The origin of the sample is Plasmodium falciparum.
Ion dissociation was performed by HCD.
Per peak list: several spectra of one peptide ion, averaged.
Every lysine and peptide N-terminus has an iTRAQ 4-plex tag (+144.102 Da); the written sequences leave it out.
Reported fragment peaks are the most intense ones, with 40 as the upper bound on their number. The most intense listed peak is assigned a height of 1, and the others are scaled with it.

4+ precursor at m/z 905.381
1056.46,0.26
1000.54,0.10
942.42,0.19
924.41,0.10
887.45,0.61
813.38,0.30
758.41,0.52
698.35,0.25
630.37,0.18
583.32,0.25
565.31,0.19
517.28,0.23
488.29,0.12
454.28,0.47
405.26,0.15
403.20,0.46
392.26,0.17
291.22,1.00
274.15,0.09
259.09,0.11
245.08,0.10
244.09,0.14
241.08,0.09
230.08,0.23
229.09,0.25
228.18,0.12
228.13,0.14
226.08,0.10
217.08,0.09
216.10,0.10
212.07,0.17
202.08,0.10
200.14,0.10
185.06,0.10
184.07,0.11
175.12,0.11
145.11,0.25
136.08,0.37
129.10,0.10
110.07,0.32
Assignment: EEIIEELNDNNDENDDTNGNMNEDDEYK
How sure: 90%
Modifications: only the fixed ones
Calculated mass: 3617.4951 Da
Backbone bonds with an ion: 12 of 27
Order taken from the database: I3-E5, N8-M21
Identified fragments:
imm Y: 136.08
whole tag: 145.11
int LN-CO: 200.14
int ND-CO: 202.08
int TN: 216.10
int DT: 217.08
int EN-H2O: 226.08
int LN: 228.13
int NN: 229.09
int ND: 230.08
int EE-H2O: 241.08
int EN: 244.09
int DE: 245.08
int EE: 259.09
b1: 274.15
y1: 291.22
b2: 403.20
y2: 454.28
a3: 488.29
y3-H2O: 565.31
y3: 583.32
y4: 698.35
b5: 758.41
y5: 813.38
b6: 887.45
y6-H2O: 924.41
y6: 942.42
b7: 1000.54
y7: 1056.46